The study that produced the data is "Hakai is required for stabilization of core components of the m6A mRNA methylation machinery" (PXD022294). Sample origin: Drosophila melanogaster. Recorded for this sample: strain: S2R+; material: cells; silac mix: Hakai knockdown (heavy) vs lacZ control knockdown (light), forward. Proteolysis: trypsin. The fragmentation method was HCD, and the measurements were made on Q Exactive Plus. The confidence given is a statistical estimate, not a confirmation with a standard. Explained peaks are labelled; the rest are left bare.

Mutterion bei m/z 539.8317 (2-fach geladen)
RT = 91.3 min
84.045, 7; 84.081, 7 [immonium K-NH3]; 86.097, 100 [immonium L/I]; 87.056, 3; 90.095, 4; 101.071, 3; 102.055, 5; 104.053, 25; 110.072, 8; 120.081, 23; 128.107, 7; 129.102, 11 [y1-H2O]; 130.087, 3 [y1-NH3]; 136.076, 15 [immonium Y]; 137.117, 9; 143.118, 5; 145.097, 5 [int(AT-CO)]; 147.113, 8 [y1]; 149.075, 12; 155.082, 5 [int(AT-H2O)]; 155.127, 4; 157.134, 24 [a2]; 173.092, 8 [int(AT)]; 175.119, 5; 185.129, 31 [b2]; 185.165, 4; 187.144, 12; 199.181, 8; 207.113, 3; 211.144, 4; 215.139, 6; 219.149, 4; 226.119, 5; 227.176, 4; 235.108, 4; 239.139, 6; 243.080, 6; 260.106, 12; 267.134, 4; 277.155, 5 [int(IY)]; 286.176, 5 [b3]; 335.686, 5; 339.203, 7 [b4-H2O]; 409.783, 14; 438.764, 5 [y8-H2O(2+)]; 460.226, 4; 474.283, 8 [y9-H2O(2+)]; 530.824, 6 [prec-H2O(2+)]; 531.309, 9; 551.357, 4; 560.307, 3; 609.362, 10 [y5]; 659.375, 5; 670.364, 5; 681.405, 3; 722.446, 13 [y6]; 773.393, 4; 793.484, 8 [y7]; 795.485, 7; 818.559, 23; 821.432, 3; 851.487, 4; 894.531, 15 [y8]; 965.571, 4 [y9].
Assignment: LATAIYSVIK
ID confidence: confident, 99%
Elemental formula: C51H87N11O14; Error: +5.0 ppm; Intensity explained: 50%; Protein: Carboxylic ester hydrolase (alpha-Est10, Q24204); Protein positions: 11-20; Protein's organism: Drosophila melanogaster; Residues whose order the peaks leave open: Y6-I9